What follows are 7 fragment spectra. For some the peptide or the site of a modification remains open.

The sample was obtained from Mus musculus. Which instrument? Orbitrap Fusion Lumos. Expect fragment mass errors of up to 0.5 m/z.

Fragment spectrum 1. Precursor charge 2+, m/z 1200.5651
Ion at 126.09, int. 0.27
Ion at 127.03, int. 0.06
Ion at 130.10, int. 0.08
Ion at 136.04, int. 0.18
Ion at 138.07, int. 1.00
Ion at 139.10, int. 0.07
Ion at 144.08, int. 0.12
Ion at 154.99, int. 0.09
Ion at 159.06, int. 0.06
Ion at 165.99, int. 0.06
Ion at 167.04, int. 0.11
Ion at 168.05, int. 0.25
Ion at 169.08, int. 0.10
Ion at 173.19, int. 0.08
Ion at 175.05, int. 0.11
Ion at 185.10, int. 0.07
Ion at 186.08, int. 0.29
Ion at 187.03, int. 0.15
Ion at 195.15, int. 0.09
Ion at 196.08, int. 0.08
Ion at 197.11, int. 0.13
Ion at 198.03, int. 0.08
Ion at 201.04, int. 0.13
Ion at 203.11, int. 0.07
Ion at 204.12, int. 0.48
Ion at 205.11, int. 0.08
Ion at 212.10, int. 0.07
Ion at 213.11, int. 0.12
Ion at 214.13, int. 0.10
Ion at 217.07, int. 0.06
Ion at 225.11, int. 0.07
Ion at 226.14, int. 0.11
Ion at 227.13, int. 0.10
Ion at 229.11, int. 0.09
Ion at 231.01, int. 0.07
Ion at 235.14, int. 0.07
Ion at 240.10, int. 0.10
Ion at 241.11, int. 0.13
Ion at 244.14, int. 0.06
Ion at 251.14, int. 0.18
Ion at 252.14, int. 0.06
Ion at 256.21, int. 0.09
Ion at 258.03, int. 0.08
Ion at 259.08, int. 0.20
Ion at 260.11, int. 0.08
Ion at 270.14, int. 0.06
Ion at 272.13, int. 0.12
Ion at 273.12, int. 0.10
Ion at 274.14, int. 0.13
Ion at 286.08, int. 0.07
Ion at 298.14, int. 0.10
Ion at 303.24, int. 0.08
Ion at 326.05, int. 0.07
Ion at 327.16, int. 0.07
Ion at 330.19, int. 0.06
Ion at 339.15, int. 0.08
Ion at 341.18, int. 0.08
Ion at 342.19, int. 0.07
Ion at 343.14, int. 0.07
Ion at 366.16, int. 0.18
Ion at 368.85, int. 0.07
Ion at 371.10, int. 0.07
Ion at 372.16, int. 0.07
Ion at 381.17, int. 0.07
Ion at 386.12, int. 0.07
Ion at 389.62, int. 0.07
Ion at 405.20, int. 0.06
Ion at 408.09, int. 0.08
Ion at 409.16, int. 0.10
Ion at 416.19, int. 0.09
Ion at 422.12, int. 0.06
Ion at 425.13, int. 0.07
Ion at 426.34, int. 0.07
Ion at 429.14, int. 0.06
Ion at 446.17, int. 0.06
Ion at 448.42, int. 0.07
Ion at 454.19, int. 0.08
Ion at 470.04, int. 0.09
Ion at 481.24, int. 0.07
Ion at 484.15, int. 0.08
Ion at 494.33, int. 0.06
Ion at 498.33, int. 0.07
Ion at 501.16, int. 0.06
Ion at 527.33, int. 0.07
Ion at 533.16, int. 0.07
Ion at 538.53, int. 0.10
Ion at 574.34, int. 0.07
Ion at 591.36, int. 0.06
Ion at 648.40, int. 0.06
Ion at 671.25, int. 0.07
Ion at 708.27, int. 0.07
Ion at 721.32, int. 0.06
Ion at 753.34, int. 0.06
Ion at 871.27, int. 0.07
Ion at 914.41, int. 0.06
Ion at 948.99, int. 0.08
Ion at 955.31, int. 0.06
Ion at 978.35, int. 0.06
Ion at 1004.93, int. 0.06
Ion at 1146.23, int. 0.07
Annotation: -
Sequence: none found
Measured neutral mass: 2399.116 Da

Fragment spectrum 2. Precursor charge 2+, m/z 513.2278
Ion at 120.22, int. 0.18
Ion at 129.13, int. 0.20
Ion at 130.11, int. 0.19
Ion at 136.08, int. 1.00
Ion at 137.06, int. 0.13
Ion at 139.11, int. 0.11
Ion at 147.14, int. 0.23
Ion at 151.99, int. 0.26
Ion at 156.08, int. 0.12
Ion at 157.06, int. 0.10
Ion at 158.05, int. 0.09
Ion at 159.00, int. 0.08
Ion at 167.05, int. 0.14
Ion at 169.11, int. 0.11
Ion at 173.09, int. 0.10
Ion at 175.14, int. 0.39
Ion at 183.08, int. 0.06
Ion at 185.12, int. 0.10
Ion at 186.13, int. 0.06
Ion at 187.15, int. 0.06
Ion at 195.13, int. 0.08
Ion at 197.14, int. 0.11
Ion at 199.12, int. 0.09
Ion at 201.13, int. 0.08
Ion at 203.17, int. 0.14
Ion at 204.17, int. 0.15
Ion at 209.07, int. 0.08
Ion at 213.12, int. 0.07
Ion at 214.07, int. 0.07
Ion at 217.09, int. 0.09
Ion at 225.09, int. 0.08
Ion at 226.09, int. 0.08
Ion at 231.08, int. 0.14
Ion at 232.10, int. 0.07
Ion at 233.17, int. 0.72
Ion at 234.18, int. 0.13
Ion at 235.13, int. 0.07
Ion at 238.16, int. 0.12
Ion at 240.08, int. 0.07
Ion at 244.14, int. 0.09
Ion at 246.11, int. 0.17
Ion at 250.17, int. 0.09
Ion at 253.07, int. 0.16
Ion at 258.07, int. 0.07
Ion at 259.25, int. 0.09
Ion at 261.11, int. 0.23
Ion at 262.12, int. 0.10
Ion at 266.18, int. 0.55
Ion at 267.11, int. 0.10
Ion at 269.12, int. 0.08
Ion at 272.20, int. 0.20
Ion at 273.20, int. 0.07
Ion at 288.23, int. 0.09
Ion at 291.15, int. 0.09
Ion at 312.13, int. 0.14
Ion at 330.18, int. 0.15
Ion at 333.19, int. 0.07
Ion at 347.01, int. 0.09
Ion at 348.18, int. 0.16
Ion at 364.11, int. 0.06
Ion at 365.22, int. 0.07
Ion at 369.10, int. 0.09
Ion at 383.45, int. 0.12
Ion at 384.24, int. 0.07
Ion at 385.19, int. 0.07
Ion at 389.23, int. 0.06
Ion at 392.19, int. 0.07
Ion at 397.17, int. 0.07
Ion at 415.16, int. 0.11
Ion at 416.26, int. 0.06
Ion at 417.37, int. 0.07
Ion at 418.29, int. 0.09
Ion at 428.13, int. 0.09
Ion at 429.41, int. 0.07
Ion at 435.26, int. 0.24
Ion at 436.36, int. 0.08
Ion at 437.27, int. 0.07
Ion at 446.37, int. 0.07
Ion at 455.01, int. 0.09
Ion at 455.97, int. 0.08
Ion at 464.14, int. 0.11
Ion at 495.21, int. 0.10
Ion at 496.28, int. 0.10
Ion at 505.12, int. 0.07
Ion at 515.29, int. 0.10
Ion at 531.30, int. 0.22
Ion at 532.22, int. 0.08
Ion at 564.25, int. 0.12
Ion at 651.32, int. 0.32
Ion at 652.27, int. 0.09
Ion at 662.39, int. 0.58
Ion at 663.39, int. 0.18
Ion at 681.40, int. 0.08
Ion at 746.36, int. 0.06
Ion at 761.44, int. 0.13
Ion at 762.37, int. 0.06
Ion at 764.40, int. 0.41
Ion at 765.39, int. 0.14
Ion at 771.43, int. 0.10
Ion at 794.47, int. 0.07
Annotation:
- y1-H2O, 129.13
- y1, 147.14
- y4-H3PO4^2, 209.07
- a2, 233.17
- y2-NH3 or b2-NH3, 244.14
- y4^2, 258.07
- b2 or y2, 261.11
- y3-H2O, 330.18
- y3, 348.18
- y4-H3PO4, 417.37
- y4, 515.29
- y5, 652.27
Sequence: M[Oxidation]ILHS[Phospho]SNK [0.75] or M[Oxidation]ILHSS[Phospho]NK [0.25]
The peaks do not settle the modification site.
Measured neutral mass: 1024.441 Da

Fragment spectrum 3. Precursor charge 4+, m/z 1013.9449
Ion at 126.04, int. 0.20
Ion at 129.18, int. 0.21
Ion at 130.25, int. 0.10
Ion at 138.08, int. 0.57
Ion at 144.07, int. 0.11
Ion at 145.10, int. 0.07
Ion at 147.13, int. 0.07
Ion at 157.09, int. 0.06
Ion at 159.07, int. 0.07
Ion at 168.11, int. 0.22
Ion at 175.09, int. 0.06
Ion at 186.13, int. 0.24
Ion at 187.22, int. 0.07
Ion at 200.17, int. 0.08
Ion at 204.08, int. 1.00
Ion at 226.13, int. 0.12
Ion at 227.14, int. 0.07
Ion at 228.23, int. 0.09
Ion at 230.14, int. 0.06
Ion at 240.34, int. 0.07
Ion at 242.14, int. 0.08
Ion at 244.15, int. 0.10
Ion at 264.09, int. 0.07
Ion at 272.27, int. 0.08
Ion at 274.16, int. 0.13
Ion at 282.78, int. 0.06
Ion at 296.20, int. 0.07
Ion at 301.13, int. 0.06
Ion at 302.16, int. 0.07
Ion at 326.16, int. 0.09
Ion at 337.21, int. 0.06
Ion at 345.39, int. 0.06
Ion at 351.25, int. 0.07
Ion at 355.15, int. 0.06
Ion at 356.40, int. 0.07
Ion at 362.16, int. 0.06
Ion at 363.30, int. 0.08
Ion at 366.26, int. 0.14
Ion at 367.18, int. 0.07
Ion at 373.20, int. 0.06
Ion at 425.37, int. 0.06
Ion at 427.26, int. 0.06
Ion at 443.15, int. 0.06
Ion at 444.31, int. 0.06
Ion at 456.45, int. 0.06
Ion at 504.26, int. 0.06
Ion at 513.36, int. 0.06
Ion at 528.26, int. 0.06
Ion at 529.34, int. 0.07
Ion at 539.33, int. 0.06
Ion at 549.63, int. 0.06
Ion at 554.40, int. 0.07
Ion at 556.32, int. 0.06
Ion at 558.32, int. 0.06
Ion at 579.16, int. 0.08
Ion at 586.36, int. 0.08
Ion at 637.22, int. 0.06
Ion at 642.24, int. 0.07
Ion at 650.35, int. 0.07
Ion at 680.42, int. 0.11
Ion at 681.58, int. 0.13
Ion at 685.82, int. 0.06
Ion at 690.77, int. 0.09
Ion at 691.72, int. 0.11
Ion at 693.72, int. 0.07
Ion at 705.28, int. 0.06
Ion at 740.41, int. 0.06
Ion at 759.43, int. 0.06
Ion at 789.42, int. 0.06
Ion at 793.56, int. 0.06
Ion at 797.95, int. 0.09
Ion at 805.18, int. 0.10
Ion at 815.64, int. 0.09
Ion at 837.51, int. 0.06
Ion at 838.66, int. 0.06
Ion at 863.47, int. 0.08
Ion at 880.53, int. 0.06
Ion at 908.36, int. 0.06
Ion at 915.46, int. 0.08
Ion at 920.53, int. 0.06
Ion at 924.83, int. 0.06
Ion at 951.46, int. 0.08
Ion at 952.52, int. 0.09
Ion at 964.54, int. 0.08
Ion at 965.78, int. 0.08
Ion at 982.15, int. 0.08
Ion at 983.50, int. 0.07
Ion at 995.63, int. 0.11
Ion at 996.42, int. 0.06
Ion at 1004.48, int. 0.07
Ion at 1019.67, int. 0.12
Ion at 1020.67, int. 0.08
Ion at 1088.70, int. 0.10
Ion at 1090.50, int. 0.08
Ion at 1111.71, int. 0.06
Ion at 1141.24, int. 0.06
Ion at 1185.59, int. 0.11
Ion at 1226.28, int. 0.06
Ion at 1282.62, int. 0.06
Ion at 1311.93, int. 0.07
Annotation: -
Sequence: none found
Measured neutral mass: 4051.750 Da

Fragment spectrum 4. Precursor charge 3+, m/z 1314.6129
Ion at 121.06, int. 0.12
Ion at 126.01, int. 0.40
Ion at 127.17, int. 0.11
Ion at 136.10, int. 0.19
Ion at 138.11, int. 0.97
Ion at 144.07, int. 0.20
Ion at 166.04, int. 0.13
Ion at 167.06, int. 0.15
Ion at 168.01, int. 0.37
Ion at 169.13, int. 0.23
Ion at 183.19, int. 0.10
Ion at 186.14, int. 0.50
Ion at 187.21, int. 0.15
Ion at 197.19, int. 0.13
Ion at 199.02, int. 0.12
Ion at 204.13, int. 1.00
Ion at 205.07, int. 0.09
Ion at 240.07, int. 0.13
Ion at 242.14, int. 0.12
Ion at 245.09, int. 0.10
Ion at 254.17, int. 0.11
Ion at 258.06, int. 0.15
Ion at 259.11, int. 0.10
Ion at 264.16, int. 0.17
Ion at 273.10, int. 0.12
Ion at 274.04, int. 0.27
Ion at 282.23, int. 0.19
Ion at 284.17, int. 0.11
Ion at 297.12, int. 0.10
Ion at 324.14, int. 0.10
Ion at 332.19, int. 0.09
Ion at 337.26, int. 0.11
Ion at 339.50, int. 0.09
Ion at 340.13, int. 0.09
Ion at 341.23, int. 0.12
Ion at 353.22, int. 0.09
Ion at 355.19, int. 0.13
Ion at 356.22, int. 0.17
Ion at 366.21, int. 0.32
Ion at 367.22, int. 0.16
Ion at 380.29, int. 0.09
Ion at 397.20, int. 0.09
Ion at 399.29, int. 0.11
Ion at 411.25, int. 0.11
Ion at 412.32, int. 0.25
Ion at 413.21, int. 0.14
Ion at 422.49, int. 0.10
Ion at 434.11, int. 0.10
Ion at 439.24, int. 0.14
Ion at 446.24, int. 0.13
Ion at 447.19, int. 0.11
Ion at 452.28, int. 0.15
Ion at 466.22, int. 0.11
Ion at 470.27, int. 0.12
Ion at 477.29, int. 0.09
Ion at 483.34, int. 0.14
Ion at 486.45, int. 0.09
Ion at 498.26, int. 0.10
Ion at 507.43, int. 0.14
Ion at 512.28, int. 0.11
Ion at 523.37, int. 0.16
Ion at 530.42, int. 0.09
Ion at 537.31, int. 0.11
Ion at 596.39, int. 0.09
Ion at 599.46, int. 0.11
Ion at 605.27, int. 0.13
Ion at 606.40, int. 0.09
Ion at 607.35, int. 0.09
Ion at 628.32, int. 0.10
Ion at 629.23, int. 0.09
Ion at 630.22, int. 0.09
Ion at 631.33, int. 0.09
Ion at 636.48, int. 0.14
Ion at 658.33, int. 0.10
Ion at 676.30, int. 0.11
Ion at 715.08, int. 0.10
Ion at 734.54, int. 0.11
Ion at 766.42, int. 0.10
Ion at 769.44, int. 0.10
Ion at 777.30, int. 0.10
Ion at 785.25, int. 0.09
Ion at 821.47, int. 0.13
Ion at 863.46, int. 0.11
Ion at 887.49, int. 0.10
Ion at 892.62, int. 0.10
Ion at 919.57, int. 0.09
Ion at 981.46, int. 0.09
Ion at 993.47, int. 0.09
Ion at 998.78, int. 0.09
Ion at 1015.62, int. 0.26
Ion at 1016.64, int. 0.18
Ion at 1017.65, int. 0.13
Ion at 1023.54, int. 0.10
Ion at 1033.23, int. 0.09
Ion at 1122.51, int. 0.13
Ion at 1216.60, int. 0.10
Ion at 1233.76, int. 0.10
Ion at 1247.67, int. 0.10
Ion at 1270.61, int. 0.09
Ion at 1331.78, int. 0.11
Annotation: -
Sequence: unidentified
Measured neutral mass: 3940.817 Da

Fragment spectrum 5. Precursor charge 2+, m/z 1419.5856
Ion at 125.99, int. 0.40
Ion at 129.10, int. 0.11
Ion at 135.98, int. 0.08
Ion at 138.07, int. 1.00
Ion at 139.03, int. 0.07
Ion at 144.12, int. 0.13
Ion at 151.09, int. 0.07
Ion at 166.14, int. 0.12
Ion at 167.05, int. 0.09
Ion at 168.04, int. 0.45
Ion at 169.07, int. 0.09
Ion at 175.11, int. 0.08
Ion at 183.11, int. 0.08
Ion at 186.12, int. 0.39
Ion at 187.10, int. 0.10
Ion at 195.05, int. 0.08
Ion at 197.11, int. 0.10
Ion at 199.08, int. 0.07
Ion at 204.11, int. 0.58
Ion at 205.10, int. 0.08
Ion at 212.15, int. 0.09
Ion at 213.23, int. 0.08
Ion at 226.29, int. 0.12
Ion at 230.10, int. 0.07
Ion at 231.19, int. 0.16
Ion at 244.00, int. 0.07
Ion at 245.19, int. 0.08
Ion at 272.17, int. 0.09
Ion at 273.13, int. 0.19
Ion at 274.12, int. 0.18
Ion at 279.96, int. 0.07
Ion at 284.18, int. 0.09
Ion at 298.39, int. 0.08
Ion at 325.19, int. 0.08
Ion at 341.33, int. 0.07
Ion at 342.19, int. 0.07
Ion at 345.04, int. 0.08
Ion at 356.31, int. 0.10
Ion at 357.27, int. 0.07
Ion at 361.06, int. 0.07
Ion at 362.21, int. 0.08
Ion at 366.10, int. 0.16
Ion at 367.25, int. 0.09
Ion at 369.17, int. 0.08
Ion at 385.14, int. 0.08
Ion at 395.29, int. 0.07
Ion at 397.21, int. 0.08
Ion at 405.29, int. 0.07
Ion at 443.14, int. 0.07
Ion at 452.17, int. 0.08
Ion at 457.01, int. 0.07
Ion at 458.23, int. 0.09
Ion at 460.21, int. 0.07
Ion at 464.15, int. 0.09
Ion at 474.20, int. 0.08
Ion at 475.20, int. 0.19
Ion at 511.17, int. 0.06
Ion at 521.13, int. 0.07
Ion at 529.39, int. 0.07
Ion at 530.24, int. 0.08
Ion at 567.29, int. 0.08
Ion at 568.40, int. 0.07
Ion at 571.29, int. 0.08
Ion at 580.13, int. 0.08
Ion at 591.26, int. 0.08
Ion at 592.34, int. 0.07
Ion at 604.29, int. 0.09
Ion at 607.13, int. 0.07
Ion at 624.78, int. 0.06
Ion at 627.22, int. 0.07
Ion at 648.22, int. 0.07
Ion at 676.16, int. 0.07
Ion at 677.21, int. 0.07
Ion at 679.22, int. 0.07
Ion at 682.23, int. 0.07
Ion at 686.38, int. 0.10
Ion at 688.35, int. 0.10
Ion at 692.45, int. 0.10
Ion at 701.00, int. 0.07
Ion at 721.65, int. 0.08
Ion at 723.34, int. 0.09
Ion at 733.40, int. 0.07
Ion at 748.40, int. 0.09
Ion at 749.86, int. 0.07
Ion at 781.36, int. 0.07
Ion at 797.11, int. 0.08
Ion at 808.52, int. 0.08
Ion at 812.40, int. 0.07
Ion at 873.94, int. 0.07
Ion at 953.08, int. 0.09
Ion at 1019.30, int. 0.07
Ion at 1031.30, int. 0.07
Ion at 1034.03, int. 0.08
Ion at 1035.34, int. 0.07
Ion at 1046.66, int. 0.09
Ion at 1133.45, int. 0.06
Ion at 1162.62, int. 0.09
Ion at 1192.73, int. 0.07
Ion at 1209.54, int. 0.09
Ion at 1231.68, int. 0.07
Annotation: -
Sequence: not identified
Measured neutral mass: 2837.157 Da

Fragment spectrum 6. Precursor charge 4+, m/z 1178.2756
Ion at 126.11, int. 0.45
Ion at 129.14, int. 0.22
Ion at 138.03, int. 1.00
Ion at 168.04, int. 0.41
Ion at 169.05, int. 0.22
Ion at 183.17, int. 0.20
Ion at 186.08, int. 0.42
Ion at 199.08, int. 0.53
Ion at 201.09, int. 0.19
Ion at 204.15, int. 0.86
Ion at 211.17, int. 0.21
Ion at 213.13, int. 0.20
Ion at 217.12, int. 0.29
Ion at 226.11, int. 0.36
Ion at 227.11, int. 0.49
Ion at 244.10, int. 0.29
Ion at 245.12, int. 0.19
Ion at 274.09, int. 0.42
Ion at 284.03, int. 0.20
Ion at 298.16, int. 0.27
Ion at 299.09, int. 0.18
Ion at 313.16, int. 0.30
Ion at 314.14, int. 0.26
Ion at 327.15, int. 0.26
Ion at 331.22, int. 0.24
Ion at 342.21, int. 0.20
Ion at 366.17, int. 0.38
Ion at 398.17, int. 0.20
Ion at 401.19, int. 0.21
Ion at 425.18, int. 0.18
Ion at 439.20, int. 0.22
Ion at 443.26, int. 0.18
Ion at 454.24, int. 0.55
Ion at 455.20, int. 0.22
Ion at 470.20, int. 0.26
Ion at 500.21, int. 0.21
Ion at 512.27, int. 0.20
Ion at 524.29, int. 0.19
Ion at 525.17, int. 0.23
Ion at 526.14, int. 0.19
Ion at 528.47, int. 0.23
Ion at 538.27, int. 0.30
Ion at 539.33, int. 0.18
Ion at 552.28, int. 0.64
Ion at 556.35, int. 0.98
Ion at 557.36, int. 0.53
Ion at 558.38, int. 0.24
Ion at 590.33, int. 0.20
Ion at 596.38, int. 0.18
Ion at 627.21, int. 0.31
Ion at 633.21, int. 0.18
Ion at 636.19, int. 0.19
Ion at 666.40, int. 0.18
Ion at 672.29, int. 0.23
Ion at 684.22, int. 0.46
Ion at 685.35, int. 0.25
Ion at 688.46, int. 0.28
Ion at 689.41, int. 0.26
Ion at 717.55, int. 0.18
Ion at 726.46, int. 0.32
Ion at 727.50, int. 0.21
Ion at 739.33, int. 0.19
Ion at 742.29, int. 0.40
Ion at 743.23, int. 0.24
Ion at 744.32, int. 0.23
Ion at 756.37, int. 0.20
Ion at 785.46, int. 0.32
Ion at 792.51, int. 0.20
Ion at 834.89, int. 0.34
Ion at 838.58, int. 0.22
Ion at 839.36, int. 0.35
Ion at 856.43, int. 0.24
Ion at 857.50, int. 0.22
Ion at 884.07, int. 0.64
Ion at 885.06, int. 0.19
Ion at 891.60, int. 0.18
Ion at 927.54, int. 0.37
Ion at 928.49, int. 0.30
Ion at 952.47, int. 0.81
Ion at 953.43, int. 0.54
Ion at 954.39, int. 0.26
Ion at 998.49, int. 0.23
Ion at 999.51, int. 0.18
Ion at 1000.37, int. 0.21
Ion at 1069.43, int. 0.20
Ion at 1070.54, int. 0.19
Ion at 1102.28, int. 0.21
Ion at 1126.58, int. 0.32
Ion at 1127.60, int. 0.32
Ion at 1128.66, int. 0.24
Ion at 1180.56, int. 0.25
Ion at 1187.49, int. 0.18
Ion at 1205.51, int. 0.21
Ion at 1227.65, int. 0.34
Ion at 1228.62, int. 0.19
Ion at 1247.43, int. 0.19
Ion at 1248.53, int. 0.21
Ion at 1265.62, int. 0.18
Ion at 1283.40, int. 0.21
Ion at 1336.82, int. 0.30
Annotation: -
Sequence: no peptide assigned
Measured neutral mass: 4709.073 Da

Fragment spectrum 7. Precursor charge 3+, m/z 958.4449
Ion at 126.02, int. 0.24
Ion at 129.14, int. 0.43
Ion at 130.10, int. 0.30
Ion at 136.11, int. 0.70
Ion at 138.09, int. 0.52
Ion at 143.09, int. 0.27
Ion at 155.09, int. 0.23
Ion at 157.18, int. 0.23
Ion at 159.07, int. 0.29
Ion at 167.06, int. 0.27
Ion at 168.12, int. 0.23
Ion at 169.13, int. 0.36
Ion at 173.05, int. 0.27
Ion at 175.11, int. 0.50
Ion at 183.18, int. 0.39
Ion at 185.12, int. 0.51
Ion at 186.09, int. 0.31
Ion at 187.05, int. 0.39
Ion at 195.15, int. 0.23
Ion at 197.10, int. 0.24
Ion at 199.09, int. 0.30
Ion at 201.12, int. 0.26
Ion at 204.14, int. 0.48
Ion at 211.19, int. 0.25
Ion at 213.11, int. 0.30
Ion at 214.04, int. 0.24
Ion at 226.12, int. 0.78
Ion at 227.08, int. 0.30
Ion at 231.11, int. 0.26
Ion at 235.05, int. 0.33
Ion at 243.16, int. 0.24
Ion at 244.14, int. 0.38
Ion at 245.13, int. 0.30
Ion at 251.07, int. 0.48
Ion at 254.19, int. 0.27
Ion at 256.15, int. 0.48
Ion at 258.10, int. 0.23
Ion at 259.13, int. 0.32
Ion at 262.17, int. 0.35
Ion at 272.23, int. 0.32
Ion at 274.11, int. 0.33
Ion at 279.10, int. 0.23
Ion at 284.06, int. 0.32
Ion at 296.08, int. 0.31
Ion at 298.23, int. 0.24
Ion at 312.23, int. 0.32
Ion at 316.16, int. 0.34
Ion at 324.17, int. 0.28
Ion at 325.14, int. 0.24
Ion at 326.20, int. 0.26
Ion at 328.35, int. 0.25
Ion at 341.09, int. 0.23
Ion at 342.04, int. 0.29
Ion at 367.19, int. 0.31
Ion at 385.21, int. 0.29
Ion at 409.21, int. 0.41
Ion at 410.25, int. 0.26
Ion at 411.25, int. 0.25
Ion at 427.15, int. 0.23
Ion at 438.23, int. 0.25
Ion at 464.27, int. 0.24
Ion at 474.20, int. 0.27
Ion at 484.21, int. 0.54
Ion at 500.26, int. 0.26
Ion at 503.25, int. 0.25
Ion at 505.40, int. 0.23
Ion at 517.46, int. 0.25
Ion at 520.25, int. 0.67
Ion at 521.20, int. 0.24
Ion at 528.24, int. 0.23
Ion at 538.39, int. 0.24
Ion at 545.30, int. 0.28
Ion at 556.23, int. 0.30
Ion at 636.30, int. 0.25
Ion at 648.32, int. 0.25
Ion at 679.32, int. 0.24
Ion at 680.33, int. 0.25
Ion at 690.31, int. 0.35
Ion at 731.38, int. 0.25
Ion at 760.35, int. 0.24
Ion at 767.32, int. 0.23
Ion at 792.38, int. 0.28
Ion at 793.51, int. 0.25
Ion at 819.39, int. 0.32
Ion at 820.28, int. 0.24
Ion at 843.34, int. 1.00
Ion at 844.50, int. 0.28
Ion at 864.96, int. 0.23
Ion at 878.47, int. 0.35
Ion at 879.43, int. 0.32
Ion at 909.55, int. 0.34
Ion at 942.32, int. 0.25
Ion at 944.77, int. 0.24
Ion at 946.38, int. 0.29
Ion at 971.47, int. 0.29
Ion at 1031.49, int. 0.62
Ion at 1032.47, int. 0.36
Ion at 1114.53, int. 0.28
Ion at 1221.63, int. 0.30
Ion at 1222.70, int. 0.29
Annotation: -
Sequence: no confident match
Measured neutral mass: 2872.313 Da